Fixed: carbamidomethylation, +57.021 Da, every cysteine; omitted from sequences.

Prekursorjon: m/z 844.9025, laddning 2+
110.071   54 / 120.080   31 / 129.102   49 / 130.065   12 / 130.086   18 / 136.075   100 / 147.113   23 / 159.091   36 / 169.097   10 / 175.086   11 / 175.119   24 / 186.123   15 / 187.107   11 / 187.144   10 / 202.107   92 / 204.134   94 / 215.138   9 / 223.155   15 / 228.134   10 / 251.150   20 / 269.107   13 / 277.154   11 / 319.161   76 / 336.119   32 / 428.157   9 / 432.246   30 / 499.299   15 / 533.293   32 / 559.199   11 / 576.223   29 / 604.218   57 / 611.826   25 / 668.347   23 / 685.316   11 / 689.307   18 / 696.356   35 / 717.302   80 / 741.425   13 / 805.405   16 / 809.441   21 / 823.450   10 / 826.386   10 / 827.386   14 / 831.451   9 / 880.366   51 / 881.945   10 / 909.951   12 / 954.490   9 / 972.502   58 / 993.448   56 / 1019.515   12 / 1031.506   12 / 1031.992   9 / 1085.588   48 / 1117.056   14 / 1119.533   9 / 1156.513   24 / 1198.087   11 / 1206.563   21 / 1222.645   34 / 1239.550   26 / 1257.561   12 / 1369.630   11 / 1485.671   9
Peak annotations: 147.11 -> y1 +K, 204.13 -> y2 +G, 319.16 -> y3 +D, 432.25 -> y4 +I, 533.29 -> y5 +T, 696.36 -> y6 +Y, 809.44 -> y7 +L, 972.50 -> y8 +Y, 1085.59 -> y9 +L, 1222.65 -> y10 +H, 611.83 -> y10^2+, 336.12 -> b3 +DGY, 604.22 -> b5 +MH, 717.30 -> b6 +L, 880.37 -> b7 +Y, 993.45 -> b8 +L, 1156.51 -> b9 +Y, 1257.56 -> b10 +T, 1485.67 -> b12 +ID, 129.10 -> y1-H2O, 130.09 -> y1-NH3, 186.12 -> y2-H2O, 187.11 -> y2-NH3, 954.49 -> y8-H2O, 668.35 -> y11-H2O^2+, 1239.55 -> b10-H2O, 576.22 -> a5, 689.31 -> a6, 187.14 -> internal TI-CO, 215.14 -> internal TI, 223.16 -> internal HL-CO, 251.15 -> internal HL, 269.11 -> internal MH, 277.15 -> internal LY, 110.07 -> imm H, 136.08 -> imm Y
Putative peptide: DGYMHLYLYTIDGK (prob. 98%)
Formula: C78H113N17O23S; Calculated monoisotopic mass: 1687.7916 Da; Bonds covered: 11 of 13; Measured neutral mass: 1687.790 Da

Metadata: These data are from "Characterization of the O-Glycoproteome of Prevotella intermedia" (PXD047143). Origin (species): Prevotella intermedia ATCC 25611 = DSM 20706. Experimental condition: strain: ATCC 25611. The proteins had been digested by trypsin. Spectra from Orbitrap Fusion Lumos.